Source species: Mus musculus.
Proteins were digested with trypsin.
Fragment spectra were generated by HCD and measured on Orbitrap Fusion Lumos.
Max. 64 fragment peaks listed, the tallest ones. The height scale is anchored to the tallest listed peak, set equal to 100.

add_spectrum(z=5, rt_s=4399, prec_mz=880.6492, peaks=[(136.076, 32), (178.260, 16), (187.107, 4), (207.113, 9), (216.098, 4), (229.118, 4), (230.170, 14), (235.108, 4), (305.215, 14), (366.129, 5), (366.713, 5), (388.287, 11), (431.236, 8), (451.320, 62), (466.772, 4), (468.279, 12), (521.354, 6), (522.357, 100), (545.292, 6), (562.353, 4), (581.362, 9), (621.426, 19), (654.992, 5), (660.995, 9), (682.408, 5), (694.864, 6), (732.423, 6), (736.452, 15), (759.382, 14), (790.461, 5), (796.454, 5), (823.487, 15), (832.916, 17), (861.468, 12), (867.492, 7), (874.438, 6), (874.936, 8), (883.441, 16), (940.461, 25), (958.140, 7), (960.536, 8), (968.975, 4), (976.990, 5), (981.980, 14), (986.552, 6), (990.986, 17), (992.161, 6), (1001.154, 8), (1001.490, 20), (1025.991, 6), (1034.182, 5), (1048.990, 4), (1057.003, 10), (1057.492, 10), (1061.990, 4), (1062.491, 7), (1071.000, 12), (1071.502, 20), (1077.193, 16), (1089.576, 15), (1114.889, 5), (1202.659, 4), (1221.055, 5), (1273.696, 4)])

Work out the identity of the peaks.
y1 +K(+304.21) at 451.320 | y2 +A at 522.357 | y3 +V at 621.426 | y4 +D at 736.452 | y5 +S at 823.487 | y6 +Y at 986.552 | b1 +(+304.21)-Y at 468.279 | b2 +L at 581.362 | b3 +T at 682.408 | b4 +N at 796.454 | b5 +A at 867.492 | b8 +YSR at 1273.696 | b9++ +D at 694.864 | b10++ +E at 759.382 | b11++ +F at 832.916 | b12++ +T at 883.441 | b13++ +N at 940.461 | b14++ +T at 990.986 | b15++ +C(+57.02) at 1071.000 | b19+++ at 958.140 | b20+++ +E at 1001.154 | b21+++ +V at 1034.182 | b22+++ +E at 1077.193 | b23+++ +I at 1114.889 | b12-H2O++ at 874.438 | b14-H2O++ at 981.980 | b15-H2O++ at 1061.990 | b15-NH3++ at 1062.491 | internal AY-CO at 207.113 | internal TN at 216.098 | internal EV at 229.118 | internal AY at 235.108 | internal YSD at 366.129 | internal K(+304.21)E at 562.353 | internal PSDK(+304.21) at 732.423 | internal K(+304.21)EVE at 790.461 | internal PSDK(+304.21)E at 861.468 | internal PSDK(+304.21)EV at 960.536 | imm(Y) at 136.076 | whole tag at 305.215 | b12-H2O++ iso1 at 874.936 | b20+++ iso1 at 1001.490 | b15++ iso1 at 1071.502

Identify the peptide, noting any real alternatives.
(+304.21)-YLTNAYSRDEFTNTC(+57.02)PSDK(+304.21)EVEIAYSDVAK(+304.21) (prob. 0.99)

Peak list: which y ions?
y1, y2, y3, y4, y5 and y6.

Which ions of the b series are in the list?
b1, b2, b3, b4, b5, b8, b9, b10, b11, b12, b13, b14, b15, b19, b20, b21, b22 and b23.